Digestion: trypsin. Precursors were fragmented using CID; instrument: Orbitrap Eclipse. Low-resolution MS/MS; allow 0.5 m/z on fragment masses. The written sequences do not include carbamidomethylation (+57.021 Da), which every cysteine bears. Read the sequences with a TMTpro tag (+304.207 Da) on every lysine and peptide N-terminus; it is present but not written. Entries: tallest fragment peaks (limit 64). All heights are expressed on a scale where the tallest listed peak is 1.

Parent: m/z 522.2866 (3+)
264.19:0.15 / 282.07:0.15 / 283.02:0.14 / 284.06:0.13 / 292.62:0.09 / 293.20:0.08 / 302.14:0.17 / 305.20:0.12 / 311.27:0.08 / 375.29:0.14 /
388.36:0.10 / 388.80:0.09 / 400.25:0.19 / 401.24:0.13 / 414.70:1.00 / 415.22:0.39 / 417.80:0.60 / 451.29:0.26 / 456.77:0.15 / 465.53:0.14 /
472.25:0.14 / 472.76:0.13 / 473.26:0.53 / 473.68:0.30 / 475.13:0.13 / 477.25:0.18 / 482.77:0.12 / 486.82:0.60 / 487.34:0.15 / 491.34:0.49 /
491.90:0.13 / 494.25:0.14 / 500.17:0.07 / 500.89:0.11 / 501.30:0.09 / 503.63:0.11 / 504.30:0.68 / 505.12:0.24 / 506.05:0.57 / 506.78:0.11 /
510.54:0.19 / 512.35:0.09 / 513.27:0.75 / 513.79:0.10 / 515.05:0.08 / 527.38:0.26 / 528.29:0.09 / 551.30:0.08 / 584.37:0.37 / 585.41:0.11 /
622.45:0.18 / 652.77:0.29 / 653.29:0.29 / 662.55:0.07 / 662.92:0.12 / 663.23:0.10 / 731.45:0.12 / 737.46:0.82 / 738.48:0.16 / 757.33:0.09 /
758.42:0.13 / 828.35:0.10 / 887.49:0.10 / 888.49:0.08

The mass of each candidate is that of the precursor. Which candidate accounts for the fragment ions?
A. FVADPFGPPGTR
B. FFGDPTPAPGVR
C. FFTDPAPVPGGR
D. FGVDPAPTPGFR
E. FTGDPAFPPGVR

A - FVADPFGPPGTR. Matches (b and y ions) = 11 for A, 0 for B, 2 for C, 1 for D and 1 for E.

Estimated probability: 99%
Fragment assignments:
mz,ion
414.70,y8++
737.46,b4
491.34,b6++
584.37,y6
527.38,y5
622.45,b3
738.48,b4 isotope
472.25,y9++
731.45,y7
585.41,y6 isotope
828.35,y8
528.29,y5 isotope
292.62,y6++
551.30,b2